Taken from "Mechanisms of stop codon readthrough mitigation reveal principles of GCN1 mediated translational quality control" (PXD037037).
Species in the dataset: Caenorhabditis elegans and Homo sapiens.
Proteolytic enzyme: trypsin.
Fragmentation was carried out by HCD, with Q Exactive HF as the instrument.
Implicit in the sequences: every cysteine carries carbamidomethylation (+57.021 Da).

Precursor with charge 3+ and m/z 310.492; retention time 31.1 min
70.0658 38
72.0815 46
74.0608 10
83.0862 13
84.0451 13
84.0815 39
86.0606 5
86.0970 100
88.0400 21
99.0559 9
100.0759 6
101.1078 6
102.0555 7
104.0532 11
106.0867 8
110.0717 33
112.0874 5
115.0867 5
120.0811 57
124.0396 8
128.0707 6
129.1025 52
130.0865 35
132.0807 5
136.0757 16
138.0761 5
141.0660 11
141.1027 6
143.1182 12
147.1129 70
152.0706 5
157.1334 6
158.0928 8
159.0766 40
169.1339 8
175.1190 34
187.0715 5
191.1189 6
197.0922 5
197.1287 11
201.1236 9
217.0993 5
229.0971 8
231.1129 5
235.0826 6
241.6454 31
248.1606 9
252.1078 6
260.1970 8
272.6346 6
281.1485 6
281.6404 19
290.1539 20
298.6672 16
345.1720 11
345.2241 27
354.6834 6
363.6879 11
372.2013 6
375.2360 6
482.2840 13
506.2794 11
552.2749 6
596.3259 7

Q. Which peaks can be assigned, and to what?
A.
  86.0970 imm. L/I
  88.0400 a1
  110.0717 imm. H
  112.0874 imm. R-NH3
  120.0811 imm. F
  158.0928 y1-NH3
  159.0766 a2
  175.1190 y1
  187.0715 b2
  241.6454 y4++
  252.1078 NH internal
  290.1539 y5-NH3++
  298.6672 y5++
  345.2241 y3
  363.6879 y6-NH3++
  372.2013 y6++
  482.2840 y4
  596.3259 y5

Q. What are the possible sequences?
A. DAFNHGIR (prob. 0.98)

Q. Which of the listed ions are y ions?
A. y1, y3, y4, y5 and y6.

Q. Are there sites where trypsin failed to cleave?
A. None.

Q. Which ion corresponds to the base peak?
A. For m/z 86.0970, the assignment is imm. L/I: the immonium ion of leucine or isoleucine.

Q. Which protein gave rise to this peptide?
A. Zinc finger DHHC domain-containing protein 4 (dhhc-4, Q8I0G4, Caenorhabditis elegans), residues 286 to 293.